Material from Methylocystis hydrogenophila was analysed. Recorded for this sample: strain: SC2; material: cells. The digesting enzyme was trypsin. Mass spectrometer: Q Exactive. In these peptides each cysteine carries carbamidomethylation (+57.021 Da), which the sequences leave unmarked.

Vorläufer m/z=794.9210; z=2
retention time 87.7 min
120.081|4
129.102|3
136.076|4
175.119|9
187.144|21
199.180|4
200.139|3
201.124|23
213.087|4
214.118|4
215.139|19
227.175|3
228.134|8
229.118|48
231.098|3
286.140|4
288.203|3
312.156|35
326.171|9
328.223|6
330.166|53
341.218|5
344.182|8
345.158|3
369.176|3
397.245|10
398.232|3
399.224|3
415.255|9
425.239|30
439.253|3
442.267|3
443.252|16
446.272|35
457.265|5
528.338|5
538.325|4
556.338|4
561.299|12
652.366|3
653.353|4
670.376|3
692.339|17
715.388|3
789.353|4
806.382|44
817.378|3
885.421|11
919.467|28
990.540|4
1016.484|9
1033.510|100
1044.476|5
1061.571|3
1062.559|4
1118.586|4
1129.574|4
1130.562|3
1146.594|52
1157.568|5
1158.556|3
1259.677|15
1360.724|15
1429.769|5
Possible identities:
- VETLINLNMDGTLR | 0.99
Calculated mass: 1587.8290 Da
Error: -1.0 ppm
Share of listed intensity explained: 88%
Bonds covered: 11 of 13
Protein match: DUF4214 domain-containing protein (EHO51_00090, A0A3G8M069)
Peak identities:
120.081|4 "unknown"
129.102|3 "unknown"
136.076|4 "unknown"
175.119|9 "y1"
187.144|21 "internal-TL-CO"
199.180|4 "internal-LI-CO"
200.139|3 "internal-IN-CO"
201.124|23 "a2"
213.087|4 "internal-ET-H2O"
214.118|4 "unknown"
215.139|19 "internal-TL"
227.175|3 "internal-LI"
228.134|8 "internal-IN"
229.118|48 "b2"
231.098|3 "internal-ET"
286.140|4 "unknown"
288.203|3 "y2"
312.156|35 "b3-H2O"
326.171|9 "internal-ETL-H2O"
328.223|6 "internal-TLI"
330.166|53 "b3"
341.218|5 "internal-LIN"
344.182|8 "internal-ETL"
345.158|3 "unknown"
369.176|3 "unknown"
397.245|10 "unknown"
398.232|3 "unknown"
399.224|3 "unknown"
415.255|9 "a4"
425.239|30 "b4-H2O"
439.253|3 "unknown"
442.267|3 "internal-TLIN"
443.252|16 "b4"
446.272|35 "y4"
457.265|5 "internal-ETLI"
528.338|5 "a5"
538.325|4 "b5-H2O"
556.338|4 "b5"
561.299|12 "y5"
652.366|3 "b6-H2O"
653.353|4 "b6-NH3"
670.376|3 "b6"
692.339|17 "y6"
715.388|3 "unknown"
789.353|4 "y7-NH3"
806.382|44 "y7"
817.378|3 "unknown"
885.421|11 "unknown"
919.467|28 "y8"
990.540|4 "unknown"
1016.484|9 "y9-NH3"
1033.510|100 "y9"
1044.476|5 "unknown"
1061.571|3 "unknown"
1062.559|4 "unknown"
1118.586|4 "unknown"
1129.574|4 "y10-NH3"
1130.562|3 "unknown"
1146.594|52 "y10"
1157.568|5 "unknown"
1158.556|3 "unknown"
1259.677|15 "y11"
1360.724|15 "y12"
1429.769|5 "unknown"